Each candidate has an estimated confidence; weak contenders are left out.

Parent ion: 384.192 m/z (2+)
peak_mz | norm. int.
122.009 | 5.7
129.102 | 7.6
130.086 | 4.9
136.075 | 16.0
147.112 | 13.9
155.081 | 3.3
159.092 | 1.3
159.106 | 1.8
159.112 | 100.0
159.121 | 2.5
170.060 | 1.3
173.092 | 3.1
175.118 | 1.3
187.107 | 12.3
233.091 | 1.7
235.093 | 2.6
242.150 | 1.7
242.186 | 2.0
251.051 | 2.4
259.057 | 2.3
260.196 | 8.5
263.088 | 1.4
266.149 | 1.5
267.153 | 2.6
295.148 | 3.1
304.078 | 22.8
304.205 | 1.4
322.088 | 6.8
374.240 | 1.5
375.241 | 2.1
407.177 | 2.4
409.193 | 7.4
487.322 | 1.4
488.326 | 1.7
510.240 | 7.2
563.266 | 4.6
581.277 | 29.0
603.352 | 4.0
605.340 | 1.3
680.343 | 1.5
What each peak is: 147.11 (y1 +K); 260.20 (y2 +L); 409.19 (y3 +C(mmts)); 510.24 (y4 +T); 581.28 (y5 +A); 680.34 (y6 +V); 187.11 (b2 +SV); 129.10 (y1-18); 130.09 (y1-17); 242.19 (y2-18); 563.27 (y5-18); 159.11 (a2); 155.08 (internal AT-18); 173.09 (internal AT); 235.09 (internal C(mmts)L-28); 251.05 (internal TC(mmts)); 263.09 (internal C(mmts)L); 304.08 (internal ATC(mmts)-18); 322.09 (internal ATC(mmts))
Top candidate: SVATC(mmts)LK
Assignment confidence: 99%
Elemental formula: C31H58N8O10S2 | Calculated mass: 766.3717 Da | Backbone bonds with an ion: 6 of 6 | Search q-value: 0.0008 | Neutral mass: 766.369 Da | Order not fixed by the main ion series: none

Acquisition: Sample: Marchantia polymorpha. The peptides result from digestion with trypsin. Acquisition details: instrument Orbitrap Exploris 480, fragmentation HCD.